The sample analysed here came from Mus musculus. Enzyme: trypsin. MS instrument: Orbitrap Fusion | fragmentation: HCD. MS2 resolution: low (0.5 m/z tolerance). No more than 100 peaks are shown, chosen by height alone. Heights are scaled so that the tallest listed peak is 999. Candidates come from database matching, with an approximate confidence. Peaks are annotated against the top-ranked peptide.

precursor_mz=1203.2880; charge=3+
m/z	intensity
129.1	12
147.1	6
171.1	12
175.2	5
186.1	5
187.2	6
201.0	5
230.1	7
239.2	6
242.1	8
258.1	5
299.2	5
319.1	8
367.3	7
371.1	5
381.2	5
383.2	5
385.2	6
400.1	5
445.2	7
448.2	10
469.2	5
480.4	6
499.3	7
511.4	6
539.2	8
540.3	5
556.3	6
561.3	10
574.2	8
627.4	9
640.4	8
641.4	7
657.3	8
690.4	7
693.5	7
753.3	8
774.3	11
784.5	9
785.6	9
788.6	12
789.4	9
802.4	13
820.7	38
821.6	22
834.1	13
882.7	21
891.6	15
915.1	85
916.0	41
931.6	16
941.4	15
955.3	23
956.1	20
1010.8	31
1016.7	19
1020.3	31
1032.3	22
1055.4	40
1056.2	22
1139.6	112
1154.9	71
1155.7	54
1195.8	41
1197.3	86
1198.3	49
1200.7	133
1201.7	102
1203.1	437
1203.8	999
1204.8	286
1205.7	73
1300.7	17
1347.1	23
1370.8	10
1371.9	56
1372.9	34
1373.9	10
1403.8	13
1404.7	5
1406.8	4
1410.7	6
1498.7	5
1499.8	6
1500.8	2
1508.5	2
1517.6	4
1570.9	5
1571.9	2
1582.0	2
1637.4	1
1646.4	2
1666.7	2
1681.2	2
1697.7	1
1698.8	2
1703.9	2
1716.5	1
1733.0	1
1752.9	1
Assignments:
| m/z | ion |
|---|---|
| 147.1 | y1 +K |
| 319.1 | y3 +AT |
| 448.2 | y4 +E |
| 561.3 | y5 +L |
| 931.6 | y8 +LQE |
| 1032.3 | y9 +T |
| 1200.7 | y11 +PA |
| 1498.7 | y14 +QAV |
| 1698.8 | y16 +EA |
| 1347.1 | y24++ |
| 1403.8 | y25++ +L |
| 1517.6 | y27++ +EV |
| 574.2 | b6 |
| 915.1 | b9 +EVL |
| 1410.7 | b13 |
| 891.6 | b16++ +EQ[+0.9840]L |
| 955.3 | b17++ +K |
| 1020.3 | b18++ +E |
| 1154.9 | b21++ +AQA |
| 1016.7 | b28+++ |
| 129.1 | y1-H2O |
| 230.1 | y2-H2O |
| 1197.3 | prec-H2O+++ |
| 916.0 | b9 isotope |
| 1201.7 | y11 isotope |
Possible sequences:
- STQGAEEVLKTHEEQ[+0.9840]LKEAQAVPATLQELEATK, probability 50%
- STQGAEEVLKTHEEQLKEAQAVPATLQELEATK via the M+1 peak, probability 25%
- STQGAEEVLKTHEEQLKEAQ[+0.9840]AVPATLQELEATK, probability 10%
Protein: Plectin (Plec, Q9QXS1)
Position in protein: 1242-1274
Protein's organism: Mus musculus
Neutral mass: 3606.842 Da